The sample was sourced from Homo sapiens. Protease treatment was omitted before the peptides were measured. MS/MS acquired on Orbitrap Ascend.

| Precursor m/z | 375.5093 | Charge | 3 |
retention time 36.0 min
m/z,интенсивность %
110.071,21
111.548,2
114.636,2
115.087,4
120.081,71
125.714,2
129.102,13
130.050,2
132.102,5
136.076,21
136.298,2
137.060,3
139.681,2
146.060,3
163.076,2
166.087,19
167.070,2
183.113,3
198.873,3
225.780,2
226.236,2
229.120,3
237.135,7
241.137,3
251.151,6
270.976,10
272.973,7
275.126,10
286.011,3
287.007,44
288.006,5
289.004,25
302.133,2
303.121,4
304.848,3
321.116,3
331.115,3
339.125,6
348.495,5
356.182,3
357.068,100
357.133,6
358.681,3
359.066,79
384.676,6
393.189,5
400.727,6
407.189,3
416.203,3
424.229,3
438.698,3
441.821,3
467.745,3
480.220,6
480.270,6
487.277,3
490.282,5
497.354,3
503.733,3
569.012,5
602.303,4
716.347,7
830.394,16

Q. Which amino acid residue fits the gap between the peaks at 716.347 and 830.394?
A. The interval measures 114.047 and matches asparagine (N), residue mass 114.043.

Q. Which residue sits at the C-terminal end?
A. F, that is, phenylalanine.

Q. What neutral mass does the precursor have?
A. The calculation (m/z − 1.00728) × 3 returns 1123.506 Da.

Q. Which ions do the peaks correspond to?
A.
| m/z | ion |
|---|---|
| 166.087 | y1+ +F |
| 237.135 | b2+ +VH |
| 487.277 | b4+ +HL |
| 602.303 | b5+ +D |
| 716.347 | b6+ +N |
| 358.681 | b6++ |
| 830.394 | b7+ +N |
| 480.220 | b8++ +E |
| 356.182 | b3-H2O+ |
| 407.189 | b7-NH3++ |
| 110.071 | Imm-H |
| 120.081 | Imm-F |

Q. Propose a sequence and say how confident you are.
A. VHHLDNNEF [0.99]

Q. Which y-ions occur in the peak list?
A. y1.

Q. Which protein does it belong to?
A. (E3-independent) E2 ubiquitin-conjugating enzyme (UBE2O, Q9C0C9), residues 576 to 584.

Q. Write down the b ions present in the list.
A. b2, b4, b5, b6, b7 and b8.